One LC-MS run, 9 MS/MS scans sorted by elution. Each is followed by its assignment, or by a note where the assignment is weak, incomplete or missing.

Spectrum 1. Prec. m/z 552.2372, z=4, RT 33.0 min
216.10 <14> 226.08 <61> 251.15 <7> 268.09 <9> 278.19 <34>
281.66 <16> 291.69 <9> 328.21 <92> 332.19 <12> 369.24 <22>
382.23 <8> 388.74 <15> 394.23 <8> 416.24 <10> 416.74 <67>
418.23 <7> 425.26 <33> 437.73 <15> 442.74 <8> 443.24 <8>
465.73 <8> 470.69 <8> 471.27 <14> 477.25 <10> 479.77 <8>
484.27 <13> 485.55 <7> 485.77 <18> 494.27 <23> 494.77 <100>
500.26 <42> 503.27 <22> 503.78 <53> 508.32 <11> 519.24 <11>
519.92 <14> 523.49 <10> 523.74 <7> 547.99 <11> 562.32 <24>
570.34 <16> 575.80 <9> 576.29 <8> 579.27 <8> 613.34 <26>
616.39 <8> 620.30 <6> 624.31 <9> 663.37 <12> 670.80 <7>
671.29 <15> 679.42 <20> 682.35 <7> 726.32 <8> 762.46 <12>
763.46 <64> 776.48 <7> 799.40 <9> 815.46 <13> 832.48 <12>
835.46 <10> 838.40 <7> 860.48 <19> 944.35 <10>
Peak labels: b2-H2O = 226.08; y2 = 278.19; y3 = 425.26; y4 = 562.32; y4(2+) = 281.66; a2 = 216.10; y5(2+) = 332.19; y5 = 663.37; parent-NH3(4+) = 547.99; y7 = 835.46; y10(2+) = 575.80; y7(2+) = 418.23; y12(3+) = 485.55
Interpretation: ENHGQADHS[+79.9663]PSMTATHFPR[+6.0201]
Est. probability: 0.75
Close rivals: something unlisted, 0.25

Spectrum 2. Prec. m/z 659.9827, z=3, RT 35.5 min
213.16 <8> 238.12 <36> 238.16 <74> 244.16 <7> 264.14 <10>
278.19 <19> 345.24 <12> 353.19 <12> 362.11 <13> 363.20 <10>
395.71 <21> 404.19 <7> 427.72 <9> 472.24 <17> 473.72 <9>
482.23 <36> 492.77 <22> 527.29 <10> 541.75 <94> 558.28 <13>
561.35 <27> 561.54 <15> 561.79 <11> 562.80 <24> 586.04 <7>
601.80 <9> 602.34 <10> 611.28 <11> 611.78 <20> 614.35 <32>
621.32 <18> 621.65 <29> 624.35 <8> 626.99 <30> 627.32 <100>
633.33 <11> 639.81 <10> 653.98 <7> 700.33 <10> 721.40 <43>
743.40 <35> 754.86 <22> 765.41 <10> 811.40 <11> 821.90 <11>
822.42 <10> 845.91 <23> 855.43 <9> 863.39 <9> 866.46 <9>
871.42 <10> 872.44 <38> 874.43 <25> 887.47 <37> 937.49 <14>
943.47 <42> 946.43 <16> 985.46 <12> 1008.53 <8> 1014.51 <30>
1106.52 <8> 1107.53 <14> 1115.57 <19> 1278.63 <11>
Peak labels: parent-H3PO4(3+) = 627.32; y2 = 238.16; y8 = 943.47; y7 = 872.44; y4 = 482.23; y6 = 743.40; y5 = 614.35; y9 = 1014.51; y16-H3PO4(2+) = 874.43; y15-H3PO4(2+) = 845.91; y13(2+) = 754.86; y10 = 1115.57; y8(2+) = 472.24; b8-H2O = 946.43; b9-H3PO4 = 937.49; y10(2+) = 558.28; y3 = 353.19; b15-H3PO4(2+) = 821.90; y11 = 1278.63; y14(2+) = 811.40; b7-H3PO4 = 765.41; b6 = 700.33; b6-H3PO4 = 602.34; y6-H2O(2+) = 363.20; y11(2+) = 639.81; b8-H3PO4 = 866.46; b8-H2O(2+) = 473.72; b7 = 863.39; y7-NH3 = 855.43; y7-H2O(2+) = 427.72; b10-H3PO4 = 1008.53; b10 = 1106.52; parent-H2O(3+) = 653.98
Interpretation: K[+4.0251]GS[+79.9663]ITEYTAAEEK[+4.0251]EDGR[+6.0201]
Est. probability: 0.99
Close rivals: none close

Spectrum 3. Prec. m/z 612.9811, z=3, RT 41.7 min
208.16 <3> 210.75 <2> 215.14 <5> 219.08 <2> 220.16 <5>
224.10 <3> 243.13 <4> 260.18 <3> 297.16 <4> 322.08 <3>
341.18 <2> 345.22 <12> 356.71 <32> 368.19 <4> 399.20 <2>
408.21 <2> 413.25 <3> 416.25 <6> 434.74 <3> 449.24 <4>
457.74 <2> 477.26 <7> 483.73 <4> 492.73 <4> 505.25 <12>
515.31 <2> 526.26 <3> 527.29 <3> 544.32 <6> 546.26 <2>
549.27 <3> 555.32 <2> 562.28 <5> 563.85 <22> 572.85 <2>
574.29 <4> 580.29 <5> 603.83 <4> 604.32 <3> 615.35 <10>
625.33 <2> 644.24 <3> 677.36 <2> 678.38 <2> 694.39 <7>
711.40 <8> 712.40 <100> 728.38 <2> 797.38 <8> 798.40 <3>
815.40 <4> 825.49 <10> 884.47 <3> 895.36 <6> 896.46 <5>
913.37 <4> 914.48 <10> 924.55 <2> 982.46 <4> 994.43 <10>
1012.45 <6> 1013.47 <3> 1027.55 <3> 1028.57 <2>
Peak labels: y7 = 712.40; y7(2+) = 356.71; y3 = 345.22; internal PAQAH = 505.25; y8 = 825.49; y6 = 615.35; b10-H3PO4 = 914.48; b10-H2O = 994.43; y5 = 544.32; y4 = 416.25; b9-H2O = 895.36; b10 = 1012.45; internal PAQAHG = 562.28; internal SK[+4.0251] = 220.16; internal PAQ = 297.16; b9 = 913.37; b6-H3PO4 = 574.29; b16(2+) = 815.40; internal PAQA = 368.19; y5-NH3 = 527.29; b11-H3PO4 = 1027.55; y2 = 208.16; internal PGS[+79.9663] = 322.08; y8(2+) = 413.25; y9 = 924.55; internal PGSV = 341.18; b9-H3PO4(2+) = 408.21; b10-H3PO4(2+) = 457.74; b2 = 219.08; b8-H3PO4 = 728.38
Interpretation: MSK[+4.0251]PGS[+79.9663]PGSVIPAQAHGK[+4.0251]
Est. probability: 0.90
Close rivals: none close

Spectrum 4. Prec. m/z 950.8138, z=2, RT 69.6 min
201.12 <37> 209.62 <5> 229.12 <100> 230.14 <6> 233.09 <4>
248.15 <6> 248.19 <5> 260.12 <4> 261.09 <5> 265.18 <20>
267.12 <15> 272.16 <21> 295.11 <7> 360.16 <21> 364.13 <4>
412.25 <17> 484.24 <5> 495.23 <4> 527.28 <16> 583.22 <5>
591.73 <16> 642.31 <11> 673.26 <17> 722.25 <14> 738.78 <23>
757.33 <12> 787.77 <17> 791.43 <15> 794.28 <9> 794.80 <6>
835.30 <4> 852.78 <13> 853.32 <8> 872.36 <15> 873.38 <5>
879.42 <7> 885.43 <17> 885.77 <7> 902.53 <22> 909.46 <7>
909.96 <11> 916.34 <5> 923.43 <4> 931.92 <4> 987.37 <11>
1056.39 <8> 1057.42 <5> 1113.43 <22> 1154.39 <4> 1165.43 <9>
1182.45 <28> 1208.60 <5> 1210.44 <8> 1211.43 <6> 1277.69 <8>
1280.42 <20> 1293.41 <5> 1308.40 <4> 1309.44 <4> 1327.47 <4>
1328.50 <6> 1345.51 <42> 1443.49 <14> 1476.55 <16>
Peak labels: b2 = 229.12; a2 = 201.12; y10-H3PO4 = 1113.43; b3 = 360.16; y11-H3PO4 = 1280.42; y2 = 265.18; y3 = 412.25; y13-H3PO4(2+) = 787.77; y4 = 527.28; internal MY-CO = 267.12; y7 = 872.36; y12-H3PO4 = 1443.49; y12-H3PO4(2+) = 722.25; y6 = 757.33; y8 = 987.37; y5 = 642.31; y9-H3PO4 = 1056.39; internal MY = 295.11; y2-NH3 = 248.15; internal EM = 261.09; internal EM-CO = 233.09; y9 = 1154.39
Interpretation: VEMYS[+79.9663]GS[+79.9663]DDDDDFNK[+4.0251]
Est. probability: 0.95
Close rivals: none close

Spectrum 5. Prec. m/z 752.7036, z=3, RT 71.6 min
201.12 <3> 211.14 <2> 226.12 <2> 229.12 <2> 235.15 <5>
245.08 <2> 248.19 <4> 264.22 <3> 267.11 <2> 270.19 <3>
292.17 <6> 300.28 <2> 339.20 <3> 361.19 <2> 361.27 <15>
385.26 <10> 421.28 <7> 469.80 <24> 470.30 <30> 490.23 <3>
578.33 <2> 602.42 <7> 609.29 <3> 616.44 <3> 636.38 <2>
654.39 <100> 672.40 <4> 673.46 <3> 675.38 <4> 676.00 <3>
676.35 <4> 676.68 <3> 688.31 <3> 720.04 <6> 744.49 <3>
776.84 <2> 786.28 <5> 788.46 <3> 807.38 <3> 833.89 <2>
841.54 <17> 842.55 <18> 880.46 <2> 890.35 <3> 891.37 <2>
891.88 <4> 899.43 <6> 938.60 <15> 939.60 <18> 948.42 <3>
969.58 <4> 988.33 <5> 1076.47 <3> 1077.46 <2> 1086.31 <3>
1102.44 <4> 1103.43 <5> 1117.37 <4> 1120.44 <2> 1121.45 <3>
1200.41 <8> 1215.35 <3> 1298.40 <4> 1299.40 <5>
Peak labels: y3 = 361.27; parent-H3PO4(3+) = 720.04; b16-H3PO4(2+) = 899.43; y9 = 969.58; b15(2+) = 891.88; y2 = 264.22; b2 = 270.19; b9-H3PO4 = 1076.47; b16(2+) = 948.42; y6 = 616.44; b14-H3PO4(2+) = 807.38; y16-H3PO4(2+) = 880.46
Interpretation: K[+4.0251]HEFMS[+79.9663]DTNLSEHAAIPLK[+4.0251]
Est. probability: 0.50
Close rivals: K[+4.0251]HEFMSDTNLS[+79.9663]EHAAIPLK[+4.0251], 0.20; K[+4.0251]HEFMSDT[+79.9663]NLSEHAAIPLK[+4.0251], 0.20
Localization is not certain.

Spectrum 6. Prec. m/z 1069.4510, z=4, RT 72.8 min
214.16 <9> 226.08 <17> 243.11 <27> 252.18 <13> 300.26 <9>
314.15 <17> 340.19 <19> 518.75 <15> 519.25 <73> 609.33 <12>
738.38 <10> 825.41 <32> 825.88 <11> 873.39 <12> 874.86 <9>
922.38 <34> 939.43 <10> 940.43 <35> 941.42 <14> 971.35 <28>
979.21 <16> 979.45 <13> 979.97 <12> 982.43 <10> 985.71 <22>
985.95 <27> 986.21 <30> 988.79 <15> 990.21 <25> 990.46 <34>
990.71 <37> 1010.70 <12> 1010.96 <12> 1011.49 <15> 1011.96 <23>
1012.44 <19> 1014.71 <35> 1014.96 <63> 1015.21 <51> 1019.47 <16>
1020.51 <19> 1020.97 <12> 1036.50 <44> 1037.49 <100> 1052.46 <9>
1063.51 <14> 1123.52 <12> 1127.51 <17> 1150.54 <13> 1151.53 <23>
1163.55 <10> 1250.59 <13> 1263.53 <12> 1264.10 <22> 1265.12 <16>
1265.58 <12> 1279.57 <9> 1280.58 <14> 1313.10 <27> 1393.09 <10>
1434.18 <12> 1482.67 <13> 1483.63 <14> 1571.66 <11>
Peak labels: y9 = 1036.50; y7 = 825.41; b2 = 243.11; b2-NH3 = 226.08; b3 = 314.15; y9-NH3 = 1019.47; y9(2+) = 518.75; y11 13C = 1280.58; y10 = 1150.54; y2 = 252.18; y5 = 609.33; y8 = 939.43; y6 = 738.38; b25-H3PO4(2+) = 1393.09; y11 = 1279.57
Interpretation: NQATS[+79.9663]ATSEK[+4.0251]DNDDDQS[+79.9663]DK[+4.0251]GTYTIELENPNSEEVEAR[+6.0201]
Est. probability: 0.10
Close rivals: NQATS[+79.9663]ATS[+79.9663]EK[+4.0251]DNDDDQSDK[+4.0251]GTYTIELENPNSEEVEAR[+6.0201], 0.10; NQATSATS[+79.9663]EK[+4.0251]DNDDDQS[+79.9663]DK[+4.0251]GTYTIELENPNSEEVEAR[+6.0201], 0.05; NQATS[+79.9663]ATSEK[+4.0251]DNDDDQSDK[+4.0251]GTYT[+79.9663]IELENPNSEEVEAR[+6.0201], 0.05; something unlisted, 0.70
Localization is not certain.

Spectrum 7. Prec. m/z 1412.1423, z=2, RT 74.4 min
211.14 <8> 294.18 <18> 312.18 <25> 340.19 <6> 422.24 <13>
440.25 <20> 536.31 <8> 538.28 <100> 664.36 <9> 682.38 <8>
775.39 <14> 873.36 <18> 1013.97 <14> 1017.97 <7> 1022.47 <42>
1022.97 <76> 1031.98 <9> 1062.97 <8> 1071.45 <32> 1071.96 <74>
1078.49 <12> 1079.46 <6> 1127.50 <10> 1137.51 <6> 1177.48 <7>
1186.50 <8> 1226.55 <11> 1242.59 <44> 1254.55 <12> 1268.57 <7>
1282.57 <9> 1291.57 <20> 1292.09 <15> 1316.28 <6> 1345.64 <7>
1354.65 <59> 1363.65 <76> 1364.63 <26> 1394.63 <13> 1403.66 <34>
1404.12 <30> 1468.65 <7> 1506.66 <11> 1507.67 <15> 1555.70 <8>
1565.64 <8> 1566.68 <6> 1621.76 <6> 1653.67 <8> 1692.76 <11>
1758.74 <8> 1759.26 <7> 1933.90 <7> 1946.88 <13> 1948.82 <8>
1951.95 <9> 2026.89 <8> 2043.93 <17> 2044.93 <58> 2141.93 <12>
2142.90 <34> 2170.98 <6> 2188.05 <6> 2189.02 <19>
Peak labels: y4 = 538.28; y20-H3PO4(2+) 13C = 1022.97; y20(2+) 13C = 1071.96; y20-H3PO4(2+) = 1022.47; y20(2+) = 1071.45; y2 = 312.18; internal PLTQ = 440.25; y7 = 873.36; y20-H3PO4 = 2043.93; y7-H3PO4 = 775.39; y19-H3PO4 = 1946.88; y20 = 2141.93; b6-H2O = 664.36; y24-NH3(2+) = 1282.57; y14 = 1565.64; b6 = 682.38; y20-NH3(2+) = 1062.97; b5-H2O = 536.31; y22-NH3(2+) = 1177.48; b19-NH3 = 1933.90; b3 = 340.19; y10-H3PO4 = 1079.46; b22-H3PO4 = 2188.05
Interpretation: ELPLTQPPSAHSSITSGSC[+57.0215]PGT[+79.9663]PEMR[+6.0201]
Est. probability: 0.90
Close rivals: none close

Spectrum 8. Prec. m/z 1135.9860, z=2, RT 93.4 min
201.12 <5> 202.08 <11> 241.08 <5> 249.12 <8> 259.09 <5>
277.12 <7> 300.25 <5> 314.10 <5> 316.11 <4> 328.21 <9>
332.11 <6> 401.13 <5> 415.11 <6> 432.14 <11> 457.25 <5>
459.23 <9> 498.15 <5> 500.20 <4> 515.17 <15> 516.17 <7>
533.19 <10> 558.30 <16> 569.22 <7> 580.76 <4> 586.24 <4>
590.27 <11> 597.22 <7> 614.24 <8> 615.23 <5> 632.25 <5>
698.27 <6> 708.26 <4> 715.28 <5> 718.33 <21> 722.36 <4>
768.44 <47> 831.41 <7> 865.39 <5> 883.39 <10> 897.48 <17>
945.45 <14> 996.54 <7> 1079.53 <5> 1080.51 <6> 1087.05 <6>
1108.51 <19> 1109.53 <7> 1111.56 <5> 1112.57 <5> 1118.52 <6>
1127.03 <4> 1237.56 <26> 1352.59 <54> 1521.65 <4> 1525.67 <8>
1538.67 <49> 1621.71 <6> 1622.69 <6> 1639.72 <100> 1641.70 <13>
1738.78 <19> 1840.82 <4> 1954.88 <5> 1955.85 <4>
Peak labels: y12 = 1639.72; y10 = 1352.59; y11 = 1538.67; y9 = 1237.56; y5 = 718.33; y8 = 1108.51; y13 = 1738.78; b5-H2O = 515.17; y7 = 945.45; b4 = 432.14; b2 = 202.08; y4 = 590.27; b5 = 533.19; y3 = 459.23; b6-H2O = 614.24; y6 = 831.41; internal DDT = 332.11; y12-NH3 = 1622.69; b4-NH3 = 415.11; y12-H2O = 1621.71; b6 = 632.25; internal TV = 201.12; b6-NH3 = 615.23; internal DDT-H2O = 314.10; y15 = 1954.88; b7-H2O = 715.28; y11-NH3 = 1521.65
Interpretation: NSDDTVTWDEYNIQMYDR[+6.0201]
Est. probability: 0.99
Close rivals: none close

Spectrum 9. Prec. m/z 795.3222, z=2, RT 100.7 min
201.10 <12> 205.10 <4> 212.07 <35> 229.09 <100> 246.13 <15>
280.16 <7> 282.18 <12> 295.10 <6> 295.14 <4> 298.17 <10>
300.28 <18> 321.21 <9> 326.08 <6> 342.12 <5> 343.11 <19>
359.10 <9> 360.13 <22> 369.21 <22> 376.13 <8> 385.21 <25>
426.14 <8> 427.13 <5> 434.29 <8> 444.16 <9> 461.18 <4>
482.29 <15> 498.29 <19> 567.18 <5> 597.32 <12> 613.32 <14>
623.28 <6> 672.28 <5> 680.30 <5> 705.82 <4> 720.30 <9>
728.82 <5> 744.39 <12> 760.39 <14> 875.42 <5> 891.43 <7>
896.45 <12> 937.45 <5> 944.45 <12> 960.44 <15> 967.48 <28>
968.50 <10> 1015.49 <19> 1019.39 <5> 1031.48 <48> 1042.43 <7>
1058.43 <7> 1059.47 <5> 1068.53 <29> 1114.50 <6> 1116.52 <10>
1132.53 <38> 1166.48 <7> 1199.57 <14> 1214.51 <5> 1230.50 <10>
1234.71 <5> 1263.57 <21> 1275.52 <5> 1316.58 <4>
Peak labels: b2 = 229.09; y9-H3PO4 = 1031.48; y10-H3PO4 = 1132.53; b2-NH3 = 212.07; y3 = 385.21; b3 = 360.13; y11-H3PO4 = 1263.57; y4 = 498.29; b3-NH3 = 343.11; y8-H3PO4 = 960.44; y5 = 613.32; y6 = 760.39; a2 = 201.10; y10 = 1230.50; y2 = 298.17; y3-CH4SO = 321.21; b4-NH3 = 444.16; y4-CH4SO = 434.29; y2-H2O = 280.16; y7 = 891.43; y8 = 1058.43; y11-H2O(2+) = 672.28; b3-H2O = 342.12; b4 = 461.18
Interpretation: NNMTAS[+79.9663]MFDLSM[+15.9949]K[+4.0251]
Est. probability: 0.85
Close rivals: NNMTAS[+79.9663]M[+15.9949]FDLSMK[+4.0251], 0.10
Localization is not certain.

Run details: Organism(s): Homo sapiens. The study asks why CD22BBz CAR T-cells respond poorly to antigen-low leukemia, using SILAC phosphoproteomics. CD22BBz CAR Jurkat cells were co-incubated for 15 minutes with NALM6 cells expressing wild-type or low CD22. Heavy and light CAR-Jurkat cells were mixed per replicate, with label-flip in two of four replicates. Sample details: strain: Jurkat (CD22BBz CAR clone) co-incubated with NALM6; material: cells; time: 15 min co-incubation; extract: phosphopeptides (TiO2 and Fe-NTA enrichment); fraction: high pH fraction 5. Peptides were generated by digestion with trypsin. Precursors were fragmented using HCD; instrument: Q Exactive HF-X.